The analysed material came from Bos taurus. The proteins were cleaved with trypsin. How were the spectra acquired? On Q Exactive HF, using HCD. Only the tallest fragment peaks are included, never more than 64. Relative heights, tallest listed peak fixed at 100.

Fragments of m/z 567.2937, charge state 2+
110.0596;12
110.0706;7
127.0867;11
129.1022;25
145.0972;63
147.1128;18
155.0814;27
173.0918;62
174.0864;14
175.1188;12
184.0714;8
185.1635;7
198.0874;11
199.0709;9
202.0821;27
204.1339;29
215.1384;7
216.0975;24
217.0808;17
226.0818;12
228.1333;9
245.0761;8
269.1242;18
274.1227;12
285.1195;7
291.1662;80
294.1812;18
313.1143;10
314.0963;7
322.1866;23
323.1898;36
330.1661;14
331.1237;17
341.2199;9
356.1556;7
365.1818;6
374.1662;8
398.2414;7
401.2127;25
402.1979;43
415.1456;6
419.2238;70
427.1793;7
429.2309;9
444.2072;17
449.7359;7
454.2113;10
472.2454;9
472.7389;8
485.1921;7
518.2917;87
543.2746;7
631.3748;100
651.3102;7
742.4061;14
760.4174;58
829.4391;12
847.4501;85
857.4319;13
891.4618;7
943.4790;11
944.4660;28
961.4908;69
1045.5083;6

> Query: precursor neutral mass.
Take the m/z, subtract 1.00728, multiply what remains by 2, and you get 1132.573 Da.

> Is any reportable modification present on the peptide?
No, nothing to report.

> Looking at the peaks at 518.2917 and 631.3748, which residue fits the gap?
The observed gap, 113.0831, agrees with the residue mass of leucine or isoleucine (L/I), 113.0841.

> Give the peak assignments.
y1-H2O = 129.1022; a2 = 145.0972; y1 = 147.1128; b2-H2O = 155.0814; b2 = 173.0918; internal NS-CO = 174.0864; internal NS-H2O = 184.0714; internal TN-H2O = 198.0874; internal SE-H2O = 199.0709; internal NS = 202.0821; y2 = 204.1339; internal TN = 216.0975; internal SE = 217.0808; internal VQ = 228.1333; b3-H2O = 269.1242; y3 = 291.1662; internal NSE-H2O = 313.1143; internal SEL = 330.1661; internal NSE = 331.1237; internal LVQ = 341.2199; b4-H2O = 356.1556; b4 = 374.1662; y4-H2O = 401.2127; y4-NH3 = 402.1979; y4 = 419.2238; internal SELV = 429.2309; internal NSEL = 444.2072; y9-H2O^2+ = 472.2454; y9-NH3^2+ = 472.7389; y5 = 518.2917; y6 = 631.3748; y7-H2O = 742.4061; y7 = 760.4174; y8-H2O = 829.4391; y8 = 847.4501; y9-H2O = 943.4790; y9-NH3 = 944.4660; y9 = 961.4908; y10-NH3 = 1045.5083

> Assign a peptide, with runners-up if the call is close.
ATNSELVQSGK - near certain

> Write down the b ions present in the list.
b2 and b4.

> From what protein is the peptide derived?
Keratin, type I cytoskeletal 17 (KRT17, A1L595), residues 295 to 305; number of other genes with the same peptide: 4.

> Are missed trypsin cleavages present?
None.